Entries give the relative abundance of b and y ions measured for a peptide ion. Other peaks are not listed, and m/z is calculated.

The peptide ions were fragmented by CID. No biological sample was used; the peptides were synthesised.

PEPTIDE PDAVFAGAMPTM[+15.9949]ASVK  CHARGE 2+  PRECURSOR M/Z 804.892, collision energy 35
#1 246.1812/7 [y2]
#2 284.1241/113 [b3]
#3 333.2133/18 [y3]
#4 383.1925/175 [b4]
#5 404.2504/31 [y4]
#6 476.2355/3 [y9^2]
#7 530.2609/159 [b5]
#8 540.2648/5 [y11^2]
#9 551.2858/20 [y5]
#10 601.2980/337 [b6]
#11 613.7990/16 [y12^2]
#12 652.3334/11 [y6]
#13 658.3195/105 [b7]
#14 663.3333/8 [y13^2]
#15 698.8518/17 [y14^2]
#16 729.3566/343 [b8]
#17 749.3862/961 [y7]
#18 756.3653/7 [y15^2]
#19 860.3971/470 [b9]
#20 880.4267/575 [y8]
#21 951.4638/241 [y9]
#22 957.4499/9 [b10]
#23 1008.4853/999 [y10]
#24 1058.4976/11 [b11]
#25 1079.5223/553 [y11]
#26 1205.5330/28 [b12]
#27 1226.5908/578 [y12]
#28 1276.5701/37 [b13]
#29 1325.6592/42 [y13]
#30 1363.6021/22 [b14]
#31 1396.6963/12 [y14]
#32 1462.6705/36 [b15]
#33 1511.7233/2 [y15]

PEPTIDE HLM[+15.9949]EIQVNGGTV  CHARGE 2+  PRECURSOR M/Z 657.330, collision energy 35
#1 219.1339/35 [y2]
#2 251.1503/8 [b2]
#3 276.1554/9 [y3]
#4 333.1768/18 [y4]
#5 384.6891/15 [b6^2]
#6 398.1856/10 [b3]
#7 434.2233/17 [b7^2]
#8 447.2198/156 [y5]
#9 491.2448/20 [b8^2]
#10 519.7555/49 [b9^2]
#11 527.2283/33 [b4]
#12 546.2882/156 [y6]
#13 548.2662/72 [b10^2]
#14 598.7900/999 [b11^2]
#15 640.3123/503 [b5]
#16 674.3468/187 [y7]
#17 768.3709/268 [b6]
#18 787.4308/19 [y8]
#19 867.4393/423 [b7]
#20 916.4734/8 [y9]
#21 981.4822/176 [b8]
#22 1038.5037/44 [b9]
#23 1063.5088/2 [y10]
#24 1095.5251/83 [b10]
#25 1176.5929/1 [y11]
#26 1196.5729/6 [b11]

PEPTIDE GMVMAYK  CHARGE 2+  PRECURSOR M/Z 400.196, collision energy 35
#1 147.1128/13 [y1]
#2 189.0692/290 [b2]
#3 256.6305/2 [y4^2]
#4 288.1376/148 [b3]
#5 306.1647/68 [y5^2]
#6 310.1761/41 [y2]
#7 371.6850/41 [y6^2]
#8 381.2133/73 [y3]
#9 419.1781/23 [b4]
#10 490.2152/36 [b5]
#11 512.2537/350 [y4]
#12 611.3221/999 [y5]
#13 653.2786/42 [b6]
#14 742.3626/1 [y6]